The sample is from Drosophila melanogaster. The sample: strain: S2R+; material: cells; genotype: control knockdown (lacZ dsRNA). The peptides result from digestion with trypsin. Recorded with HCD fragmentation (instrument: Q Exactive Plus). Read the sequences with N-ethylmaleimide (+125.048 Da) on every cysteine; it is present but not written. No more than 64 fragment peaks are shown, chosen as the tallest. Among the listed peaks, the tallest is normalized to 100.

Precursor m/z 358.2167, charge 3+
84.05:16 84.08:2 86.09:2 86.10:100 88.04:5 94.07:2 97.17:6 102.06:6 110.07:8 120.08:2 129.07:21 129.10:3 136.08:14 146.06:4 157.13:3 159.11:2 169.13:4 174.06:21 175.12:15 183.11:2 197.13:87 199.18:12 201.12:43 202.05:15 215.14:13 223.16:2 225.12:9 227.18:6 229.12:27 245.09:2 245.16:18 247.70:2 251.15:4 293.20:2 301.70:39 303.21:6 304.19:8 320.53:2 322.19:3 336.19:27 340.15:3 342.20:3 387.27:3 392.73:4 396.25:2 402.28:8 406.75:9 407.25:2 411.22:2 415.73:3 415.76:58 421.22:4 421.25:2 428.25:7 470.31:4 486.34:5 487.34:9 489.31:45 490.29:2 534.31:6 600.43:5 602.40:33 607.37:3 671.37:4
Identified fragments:
y1	175.12
y2	303.21
y3	402.28
b2	215.14
b6	671.37
b2-H2O	197.13
int EVL	342.20
imm E-H2O	84.05
imm K-NH3	84.08
imm L/I	86.10
imm D	88.04
imm E	102.06
Sequence: TLDEVLVKR
Probability: 85%
Elemental formula: C47H85N13O15
Theoretical neutral mass: 1071.6288 Da
Bond coverage: 4 of 8
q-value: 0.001
Protein match: Nucleolar complex protein 3 (Noc3, Q9VI82)
Location: 624-632
Species: Drosophila melanogaster
Measured neutral mass: 1071.628 Da
Order not fixed by the main ion series: T1-L2, D3-L6